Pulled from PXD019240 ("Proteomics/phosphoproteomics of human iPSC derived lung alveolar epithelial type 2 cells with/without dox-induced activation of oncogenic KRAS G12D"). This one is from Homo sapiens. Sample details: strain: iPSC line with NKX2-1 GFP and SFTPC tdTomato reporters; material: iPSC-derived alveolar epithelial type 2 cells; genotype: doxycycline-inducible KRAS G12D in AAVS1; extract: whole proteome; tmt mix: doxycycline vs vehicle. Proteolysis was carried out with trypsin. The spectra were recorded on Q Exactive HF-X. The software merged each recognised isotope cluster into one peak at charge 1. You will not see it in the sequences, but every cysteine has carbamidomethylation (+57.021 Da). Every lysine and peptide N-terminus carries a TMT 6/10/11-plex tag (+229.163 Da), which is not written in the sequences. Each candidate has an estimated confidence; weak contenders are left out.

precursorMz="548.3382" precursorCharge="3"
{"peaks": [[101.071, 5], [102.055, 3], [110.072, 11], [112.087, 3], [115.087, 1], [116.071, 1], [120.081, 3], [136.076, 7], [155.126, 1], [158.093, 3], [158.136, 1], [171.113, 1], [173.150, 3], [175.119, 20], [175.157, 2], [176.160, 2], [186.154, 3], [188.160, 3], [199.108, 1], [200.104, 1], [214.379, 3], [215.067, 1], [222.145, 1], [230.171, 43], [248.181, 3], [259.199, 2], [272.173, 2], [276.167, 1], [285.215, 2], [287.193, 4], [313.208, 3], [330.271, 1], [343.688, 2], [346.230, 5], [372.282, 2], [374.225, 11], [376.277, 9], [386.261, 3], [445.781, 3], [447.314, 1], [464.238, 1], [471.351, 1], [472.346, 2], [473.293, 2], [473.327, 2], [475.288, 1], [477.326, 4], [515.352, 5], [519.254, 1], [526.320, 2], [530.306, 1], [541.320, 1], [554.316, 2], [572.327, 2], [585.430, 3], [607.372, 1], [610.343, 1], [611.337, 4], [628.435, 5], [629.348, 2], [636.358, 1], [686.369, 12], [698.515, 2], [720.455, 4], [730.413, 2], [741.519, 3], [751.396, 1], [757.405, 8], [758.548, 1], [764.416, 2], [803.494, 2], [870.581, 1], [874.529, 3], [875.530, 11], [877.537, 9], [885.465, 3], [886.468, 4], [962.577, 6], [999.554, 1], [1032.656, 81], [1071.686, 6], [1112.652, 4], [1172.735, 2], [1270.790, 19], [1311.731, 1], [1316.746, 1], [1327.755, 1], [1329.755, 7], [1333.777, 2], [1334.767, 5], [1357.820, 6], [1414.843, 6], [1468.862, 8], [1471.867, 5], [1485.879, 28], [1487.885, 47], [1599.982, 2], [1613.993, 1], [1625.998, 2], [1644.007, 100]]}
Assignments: 175.119 y(1) +R, 758.548 y(4) +LLK, 1071.686 y(8), 1172.735 y(9) +T, 287.193 b(1) +G, 374.225 b(2) +S, 572.327 b(4) +PT, 629.348 b(5) +G, 686.369 b(6) +G, 757.405 b(7) +A, 885.465 b(8) +Q, 158.093 y(1)-NH3, 515.352 y(2)-NH3, 628.435 y(3)-NH3, 741.519 y(4)-NH3, 554.316 b(4)-H2O, 611.337 b(5)-H2O, 259.199 a(1), 346.230 a(2), 101.071 immonium Q, 112.087 immonium R-NH3, 230.171 cleaved tag
Putative IDs: {"GSPTGGAQLLKR": 0.99}
Monoisotopic mass: 1641.9932 Da
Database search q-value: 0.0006
Order not shown by the fragments: L9-K11